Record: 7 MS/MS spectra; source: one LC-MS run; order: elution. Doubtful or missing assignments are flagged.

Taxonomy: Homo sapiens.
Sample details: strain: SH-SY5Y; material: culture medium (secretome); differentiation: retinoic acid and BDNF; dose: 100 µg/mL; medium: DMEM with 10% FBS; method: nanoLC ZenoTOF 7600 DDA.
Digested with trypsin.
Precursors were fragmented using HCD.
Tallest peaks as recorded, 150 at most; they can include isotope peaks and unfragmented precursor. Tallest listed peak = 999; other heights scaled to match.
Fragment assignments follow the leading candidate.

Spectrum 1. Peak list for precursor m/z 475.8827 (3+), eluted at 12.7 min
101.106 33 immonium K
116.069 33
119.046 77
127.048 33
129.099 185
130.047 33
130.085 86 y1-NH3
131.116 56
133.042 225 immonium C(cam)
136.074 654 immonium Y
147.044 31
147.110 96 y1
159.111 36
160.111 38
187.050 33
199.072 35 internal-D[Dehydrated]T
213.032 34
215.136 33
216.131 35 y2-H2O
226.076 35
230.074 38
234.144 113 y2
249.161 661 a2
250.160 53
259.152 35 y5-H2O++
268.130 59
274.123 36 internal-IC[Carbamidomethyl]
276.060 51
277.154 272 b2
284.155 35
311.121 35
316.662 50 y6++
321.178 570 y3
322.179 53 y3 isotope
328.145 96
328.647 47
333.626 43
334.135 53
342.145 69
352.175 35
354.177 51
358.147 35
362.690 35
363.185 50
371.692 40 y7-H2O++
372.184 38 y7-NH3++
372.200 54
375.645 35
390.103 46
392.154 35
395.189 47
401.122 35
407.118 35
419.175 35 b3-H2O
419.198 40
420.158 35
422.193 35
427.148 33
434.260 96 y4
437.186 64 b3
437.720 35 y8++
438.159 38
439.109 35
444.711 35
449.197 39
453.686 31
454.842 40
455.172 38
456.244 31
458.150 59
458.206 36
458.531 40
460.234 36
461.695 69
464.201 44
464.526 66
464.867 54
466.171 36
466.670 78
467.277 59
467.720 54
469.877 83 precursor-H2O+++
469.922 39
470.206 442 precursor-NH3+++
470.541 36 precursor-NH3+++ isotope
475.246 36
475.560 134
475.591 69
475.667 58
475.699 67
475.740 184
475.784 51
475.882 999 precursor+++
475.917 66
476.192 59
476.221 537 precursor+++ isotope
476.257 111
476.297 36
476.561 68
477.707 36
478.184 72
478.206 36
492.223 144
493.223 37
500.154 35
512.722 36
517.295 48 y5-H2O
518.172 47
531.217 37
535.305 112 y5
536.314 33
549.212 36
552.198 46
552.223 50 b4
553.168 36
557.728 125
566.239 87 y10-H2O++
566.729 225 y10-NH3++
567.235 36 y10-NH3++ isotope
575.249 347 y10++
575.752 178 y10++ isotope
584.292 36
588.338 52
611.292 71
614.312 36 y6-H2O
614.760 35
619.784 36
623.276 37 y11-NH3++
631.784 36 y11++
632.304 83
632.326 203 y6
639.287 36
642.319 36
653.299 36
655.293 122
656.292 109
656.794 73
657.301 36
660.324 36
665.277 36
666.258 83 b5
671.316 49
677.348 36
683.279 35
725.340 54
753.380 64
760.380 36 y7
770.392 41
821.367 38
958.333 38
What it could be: {"YIC[Carbamidomethyl]DNQD[Dehydrated]TISSK": "toss-up, 60%", "YIC[Carbamidomethyl]DNQDT[Dehydrated]ISSK": "long shot, 30%"}
The fragments leave the site open.

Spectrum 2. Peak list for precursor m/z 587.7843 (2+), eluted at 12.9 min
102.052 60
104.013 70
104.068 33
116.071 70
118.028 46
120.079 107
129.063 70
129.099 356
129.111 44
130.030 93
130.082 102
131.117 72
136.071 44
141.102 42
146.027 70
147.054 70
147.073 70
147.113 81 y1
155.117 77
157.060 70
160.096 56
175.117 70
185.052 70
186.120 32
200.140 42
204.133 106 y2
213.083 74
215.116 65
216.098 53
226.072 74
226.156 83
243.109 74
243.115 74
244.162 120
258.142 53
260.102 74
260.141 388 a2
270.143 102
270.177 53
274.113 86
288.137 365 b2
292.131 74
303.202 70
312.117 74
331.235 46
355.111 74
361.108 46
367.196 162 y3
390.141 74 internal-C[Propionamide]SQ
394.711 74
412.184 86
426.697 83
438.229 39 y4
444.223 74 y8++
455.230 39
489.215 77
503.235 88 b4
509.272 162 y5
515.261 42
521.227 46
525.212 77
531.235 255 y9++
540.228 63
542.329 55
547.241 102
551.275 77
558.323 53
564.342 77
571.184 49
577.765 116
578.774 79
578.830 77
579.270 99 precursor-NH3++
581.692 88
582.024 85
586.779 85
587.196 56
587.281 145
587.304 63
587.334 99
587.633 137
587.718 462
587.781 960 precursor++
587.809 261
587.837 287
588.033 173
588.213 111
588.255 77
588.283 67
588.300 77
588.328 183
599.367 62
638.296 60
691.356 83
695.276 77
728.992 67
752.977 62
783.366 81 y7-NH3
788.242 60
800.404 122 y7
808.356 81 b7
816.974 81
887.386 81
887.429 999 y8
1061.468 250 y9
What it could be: {"IC[Propionamide]SQYAAYGK": "very likely, 90%"}

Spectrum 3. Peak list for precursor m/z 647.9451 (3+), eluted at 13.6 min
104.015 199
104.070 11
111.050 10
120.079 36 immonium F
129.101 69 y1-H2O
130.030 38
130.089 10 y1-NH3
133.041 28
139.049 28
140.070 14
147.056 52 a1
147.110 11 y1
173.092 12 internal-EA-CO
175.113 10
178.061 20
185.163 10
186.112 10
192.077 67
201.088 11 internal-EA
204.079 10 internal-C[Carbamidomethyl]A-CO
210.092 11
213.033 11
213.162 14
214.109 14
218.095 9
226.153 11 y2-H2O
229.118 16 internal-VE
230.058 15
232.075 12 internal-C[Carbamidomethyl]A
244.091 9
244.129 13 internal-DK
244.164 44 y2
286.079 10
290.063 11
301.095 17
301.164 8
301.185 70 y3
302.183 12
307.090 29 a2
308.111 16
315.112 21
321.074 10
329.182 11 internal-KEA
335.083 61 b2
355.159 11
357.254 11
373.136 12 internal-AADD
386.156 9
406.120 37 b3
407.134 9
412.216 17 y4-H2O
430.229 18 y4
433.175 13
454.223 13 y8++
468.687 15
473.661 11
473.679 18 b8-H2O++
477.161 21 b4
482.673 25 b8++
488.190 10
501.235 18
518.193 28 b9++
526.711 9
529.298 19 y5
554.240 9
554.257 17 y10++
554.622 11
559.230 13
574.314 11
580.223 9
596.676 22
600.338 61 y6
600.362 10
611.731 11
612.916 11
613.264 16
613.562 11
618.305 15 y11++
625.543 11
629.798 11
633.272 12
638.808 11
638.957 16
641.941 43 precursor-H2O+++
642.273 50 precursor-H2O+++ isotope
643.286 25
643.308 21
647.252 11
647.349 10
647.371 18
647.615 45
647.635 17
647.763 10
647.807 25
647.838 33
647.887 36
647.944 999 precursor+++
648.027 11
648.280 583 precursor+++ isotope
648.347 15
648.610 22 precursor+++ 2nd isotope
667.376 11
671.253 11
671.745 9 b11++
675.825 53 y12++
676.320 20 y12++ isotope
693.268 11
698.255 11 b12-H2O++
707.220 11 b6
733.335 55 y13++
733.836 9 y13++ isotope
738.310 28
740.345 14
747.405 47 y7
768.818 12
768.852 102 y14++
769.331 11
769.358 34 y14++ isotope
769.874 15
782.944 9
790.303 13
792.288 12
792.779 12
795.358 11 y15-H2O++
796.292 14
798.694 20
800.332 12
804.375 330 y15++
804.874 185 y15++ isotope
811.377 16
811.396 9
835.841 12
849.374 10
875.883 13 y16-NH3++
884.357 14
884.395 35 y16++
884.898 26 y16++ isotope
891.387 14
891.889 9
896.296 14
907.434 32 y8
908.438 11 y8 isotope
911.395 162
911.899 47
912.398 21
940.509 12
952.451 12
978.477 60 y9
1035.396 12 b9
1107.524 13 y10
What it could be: {"C[Propionamide]C[Carbamidomethyl]AADDKEAC[Carbamidomethyl]FAVEGPK": "very likely, 90%"}

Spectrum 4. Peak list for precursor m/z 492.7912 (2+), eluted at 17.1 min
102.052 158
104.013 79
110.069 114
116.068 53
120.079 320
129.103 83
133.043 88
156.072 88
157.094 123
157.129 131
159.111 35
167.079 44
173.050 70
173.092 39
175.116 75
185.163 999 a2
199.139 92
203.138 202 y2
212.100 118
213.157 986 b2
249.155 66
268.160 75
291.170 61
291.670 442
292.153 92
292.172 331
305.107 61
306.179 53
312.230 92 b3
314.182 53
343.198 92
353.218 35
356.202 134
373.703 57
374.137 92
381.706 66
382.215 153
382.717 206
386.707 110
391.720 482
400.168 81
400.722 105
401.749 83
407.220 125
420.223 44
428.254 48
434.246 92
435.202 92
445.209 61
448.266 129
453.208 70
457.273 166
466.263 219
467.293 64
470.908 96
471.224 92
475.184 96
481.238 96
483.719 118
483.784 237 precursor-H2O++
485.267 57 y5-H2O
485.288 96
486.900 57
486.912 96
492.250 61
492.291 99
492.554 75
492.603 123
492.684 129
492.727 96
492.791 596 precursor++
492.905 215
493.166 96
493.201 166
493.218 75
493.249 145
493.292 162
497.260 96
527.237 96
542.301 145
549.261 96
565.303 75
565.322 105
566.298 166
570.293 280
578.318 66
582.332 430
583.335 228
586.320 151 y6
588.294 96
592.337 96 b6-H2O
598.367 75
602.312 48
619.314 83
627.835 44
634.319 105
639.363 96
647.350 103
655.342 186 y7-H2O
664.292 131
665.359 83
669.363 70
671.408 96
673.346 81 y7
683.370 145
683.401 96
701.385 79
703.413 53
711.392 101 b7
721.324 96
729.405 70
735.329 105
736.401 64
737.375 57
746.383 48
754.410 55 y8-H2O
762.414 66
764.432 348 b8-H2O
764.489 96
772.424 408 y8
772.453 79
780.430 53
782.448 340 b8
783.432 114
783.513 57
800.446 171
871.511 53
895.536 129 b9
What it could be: {"LVVST[Dehydrated]QTALA": "toss-up, 45%", "LVVSTQT[Dehydrated]ALA": "long shot, 30%", "LVVS[Dehydrated]TQTALA": "long shot, 10%"}
The fragments leave the site open.

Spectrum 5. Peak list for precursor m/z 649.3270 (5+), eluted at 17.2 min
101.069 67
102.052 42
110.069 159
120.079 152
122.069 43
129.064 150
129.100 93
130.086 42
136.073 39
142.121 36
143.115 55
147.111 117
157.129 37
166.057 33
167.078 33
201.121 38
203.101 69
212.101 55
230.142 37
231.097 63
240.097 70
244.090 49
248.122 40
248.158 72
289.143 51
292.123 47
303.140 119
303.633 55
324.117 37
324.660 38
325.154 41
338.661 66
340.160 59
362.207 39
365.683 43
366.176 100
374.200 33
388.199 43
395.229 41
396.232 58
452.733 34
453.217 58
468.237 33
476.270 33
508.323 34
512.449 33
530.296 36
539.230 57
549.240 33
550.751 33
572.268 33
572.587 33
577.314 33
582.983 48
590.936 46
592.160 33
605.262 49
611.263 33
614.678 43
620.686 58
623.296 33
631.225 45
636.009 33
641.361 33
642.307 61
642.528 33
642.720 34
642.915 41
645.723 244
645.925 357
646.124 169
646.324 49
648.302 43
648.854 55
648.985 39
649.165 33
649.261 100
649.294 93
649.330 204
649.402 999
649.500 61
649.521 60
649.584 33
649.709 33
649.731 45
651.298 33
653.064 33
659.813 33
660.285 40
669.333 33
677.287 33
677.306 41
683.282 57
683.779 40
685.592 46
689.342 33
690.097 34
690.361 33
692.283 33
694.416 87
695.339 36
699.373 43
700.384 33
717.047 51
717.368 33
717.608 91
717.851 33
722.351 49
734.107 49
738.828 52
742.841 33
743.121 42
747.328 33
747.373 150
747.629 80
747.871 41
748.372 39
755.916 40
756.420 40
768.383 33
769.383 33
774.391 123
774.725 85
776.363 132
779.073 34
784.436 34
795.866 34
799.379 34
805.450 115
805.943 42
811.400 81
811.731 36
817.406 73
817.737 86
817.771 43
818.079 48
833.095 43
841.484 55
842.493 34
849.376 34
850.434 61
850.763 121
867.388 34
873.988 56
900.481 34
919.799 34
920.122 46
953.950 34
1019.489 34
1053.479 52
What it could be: unidentified

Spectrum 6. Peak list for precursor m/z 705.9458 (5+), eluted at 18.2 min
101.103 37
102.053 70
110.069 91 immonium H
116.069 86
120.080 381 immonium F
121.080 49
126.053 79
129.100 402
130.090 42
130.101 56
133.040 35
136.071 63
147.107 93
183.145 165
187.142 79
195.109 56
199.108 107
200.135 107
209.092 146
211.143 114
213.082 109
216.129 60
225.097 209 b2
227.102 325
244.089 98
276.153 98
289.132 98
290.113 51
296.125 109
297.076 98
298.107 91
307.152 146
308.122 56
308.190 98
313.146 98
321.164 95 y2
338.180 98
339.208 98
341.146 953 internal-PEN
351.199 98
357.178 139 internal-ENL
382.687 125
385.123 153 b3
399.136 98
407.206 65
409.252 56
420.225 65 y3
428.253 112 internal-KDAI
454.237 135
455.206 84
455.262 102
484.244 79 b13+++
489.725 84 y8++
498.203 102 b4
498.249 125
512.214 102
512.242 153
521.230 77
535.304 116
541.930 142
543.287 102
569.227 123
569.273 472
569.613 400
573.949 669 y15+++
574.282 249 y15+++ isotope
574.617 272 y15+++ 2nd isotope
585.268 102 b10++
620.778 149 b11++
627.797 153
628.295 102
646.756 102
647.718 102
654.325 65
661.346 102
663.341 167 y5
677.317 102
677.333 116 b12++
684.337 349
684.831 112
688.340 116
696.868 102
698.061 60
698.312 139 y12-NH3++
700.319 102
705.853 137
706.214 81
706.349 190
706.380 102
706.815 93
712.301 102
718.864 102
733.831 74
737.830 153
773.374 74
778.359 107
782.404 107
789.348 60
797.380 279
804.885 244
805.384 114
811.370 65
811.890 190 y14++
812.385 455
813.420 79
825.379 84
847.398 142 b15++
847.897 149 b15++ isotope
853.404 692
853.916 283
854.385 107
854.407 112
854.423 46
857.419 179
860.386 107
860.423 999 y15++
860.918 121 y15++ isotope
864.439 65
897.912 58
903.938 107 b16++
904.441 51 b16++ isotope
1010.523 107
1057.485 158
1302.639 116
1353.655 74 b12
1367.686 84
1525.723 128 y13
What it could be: {"SHC[Carbamidomethyl]IAEVEKDAIPENLPPLTADFAEDKDVC[Propionamide]K": "toss-up, 55%"}

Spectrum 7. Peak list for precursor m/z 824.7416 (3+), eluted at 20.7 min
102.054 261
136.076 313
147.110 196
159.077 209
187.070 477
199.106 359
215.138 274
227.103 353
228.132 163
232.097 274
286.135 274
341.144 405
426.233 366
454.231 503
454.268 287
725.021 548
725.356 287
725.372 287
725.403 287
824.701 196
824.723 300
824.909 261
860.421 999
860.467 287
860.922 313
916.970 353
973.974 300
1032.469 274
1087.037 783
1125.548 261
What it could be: no confident match